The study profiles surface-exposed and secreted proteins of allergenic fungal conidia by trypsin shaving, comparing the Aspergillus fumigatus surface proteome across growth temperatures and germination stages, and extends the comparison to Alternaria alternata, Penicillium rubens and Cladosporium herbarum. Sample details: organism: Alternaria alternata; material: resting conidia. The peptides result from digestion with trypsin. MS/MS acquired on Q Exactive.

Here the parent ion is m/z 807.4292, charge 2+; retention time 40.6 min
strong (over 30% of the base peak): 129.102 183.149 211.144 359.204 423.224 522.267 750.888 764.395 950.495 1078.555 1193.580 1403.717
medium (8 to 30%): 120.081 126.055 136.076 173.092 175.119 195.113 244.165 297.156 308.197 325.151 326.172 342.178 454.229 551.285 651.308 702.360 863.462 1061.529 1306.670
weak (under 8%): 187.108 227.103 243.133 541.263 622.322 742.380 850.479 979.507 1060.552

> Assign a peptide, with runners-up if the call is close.
LPPLDQSVIEYPSR
Estimated probability: 99%

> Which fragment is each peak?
[(136.076, "immonium Y"), (175.119, "y1+"), (183.149, "a2+"), (187.108, "internal SV"), (195.113, "internal PP"), (211.144, "b2+"), (243.133, "internal IE"), (308.197, "b3+"), (326.172, "internal PLD"), (342.178, "y3-NH3+"), (359.204, "y3+"), (423.224, "internal PPLD"), (454.229, "internal PLDQ"), (522.267, "y4+"), (541.263, "internal PLDQS"), (551.285, "internal PPLDQ"), (651.308, "y5+"), (702.360, "y12++"), (742.380, "y13-NH3++"), (750.888, "y13++"), (764.395, "y6+"), (863.462, "y7+"), (950.495, "y8+"), (1060.552, "y9-H2O+"), (1061.529, "y9-NH3+"), (1078.555, "y9+"), (1193.580, "y10+"), (1306.670, "y11+"), (1403.717, "y12+")]

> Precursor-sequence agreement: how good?
The deviation from the calculated m/z of 807.4303 is -1.4 ppm.

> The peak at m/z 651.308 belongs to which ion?
mz=651.308; ion=y5+; description=the last 5 residues (EYPSR), charge 1+

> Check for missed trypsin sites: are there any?
No site was missed.